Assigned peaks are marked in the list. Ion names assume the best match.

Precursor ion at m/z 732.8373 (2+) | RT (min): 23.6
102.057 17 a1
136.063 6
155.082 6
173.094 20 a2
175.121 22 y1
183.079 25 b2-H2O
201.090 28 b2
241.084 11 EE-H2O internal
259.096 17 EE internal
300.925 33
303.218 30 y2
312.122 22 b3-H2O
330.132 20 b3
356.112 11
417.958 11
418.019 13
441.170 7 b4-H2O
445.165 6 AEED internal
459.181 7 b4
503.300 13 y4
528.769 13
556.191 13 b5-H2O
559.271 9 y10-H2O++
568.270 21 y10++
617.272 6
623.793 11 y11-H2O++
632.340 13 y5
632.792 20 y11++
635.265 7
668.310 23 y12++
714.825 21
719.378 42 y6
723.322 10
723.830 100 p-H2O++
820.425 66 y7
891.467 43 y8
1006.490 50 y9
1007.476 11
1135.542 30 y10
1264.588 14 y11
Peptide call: EAEEDATSEAEKR
Match probability: 0.99
Error: +15.3 ppm | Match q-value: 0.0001 | Source protein: Ribonuclease Y (rny, A0A9Q3XTL3) | Protein's organism: Leuconostoc gasicomitatum | Observed mass: 1463.660 Da

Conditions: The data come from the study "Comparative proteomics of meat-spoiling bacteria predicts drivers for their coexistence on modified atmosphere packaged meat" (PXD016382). Conditions of this sample: material: bacterial cells; medium: meat simulation medium; time: exponential growth phase. The sample was digested using trypsin. Instrument = Q Exactive HF-X; fragmentation = HCD.